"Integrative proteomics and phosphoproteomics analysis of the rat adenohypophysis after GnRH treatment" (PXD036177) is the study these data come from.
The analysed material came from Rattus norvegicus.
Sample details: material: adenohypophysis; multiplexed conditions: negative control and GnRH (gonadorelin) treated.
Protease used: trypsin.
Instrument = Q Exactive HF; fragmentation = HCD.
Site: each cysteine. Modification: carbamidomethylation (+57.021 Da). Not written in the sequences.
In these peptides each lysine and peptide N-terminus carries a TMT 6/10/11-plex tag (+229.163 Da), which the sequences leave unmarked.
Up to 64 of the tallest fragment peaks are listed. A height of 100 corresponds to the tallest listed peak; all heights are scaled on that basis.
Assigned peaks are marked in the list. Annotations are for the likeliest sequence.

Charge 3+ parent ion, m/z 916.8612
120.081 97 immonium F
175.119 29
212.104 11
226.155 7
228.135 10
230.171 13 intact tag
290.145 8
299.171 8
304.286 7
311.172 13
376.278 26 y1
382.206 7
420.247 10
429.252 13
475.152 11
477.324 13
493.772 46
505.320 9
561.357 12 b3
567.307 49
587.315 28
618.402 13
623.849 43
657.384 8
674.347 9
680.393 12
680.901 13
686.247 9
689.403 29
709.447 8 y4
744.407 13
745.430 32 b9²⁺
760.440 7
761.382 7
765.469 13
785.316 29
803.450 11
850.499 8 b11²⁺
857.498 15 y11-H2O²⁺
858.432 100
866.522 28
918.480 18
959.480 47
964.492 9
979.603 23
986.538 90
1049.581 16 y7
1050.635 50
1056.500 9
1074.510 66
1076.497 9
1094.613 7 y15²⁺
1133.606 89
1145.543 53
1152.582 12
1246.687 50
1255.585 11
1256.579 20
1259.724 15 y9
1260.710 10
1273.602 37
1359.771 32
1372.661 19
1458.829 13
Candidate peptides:
1. AFLPMLDKDPLPQDFSVK	90%
Mods: only the fixed ones; Backbone bonds with an ion: 5 of 17; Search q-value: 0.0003; Protein match: Cathepsin F (Ctsf, Q499S6); Location: 143-160; Taxon: Rattus norvegicus; Neutral mass: 2747.562 Da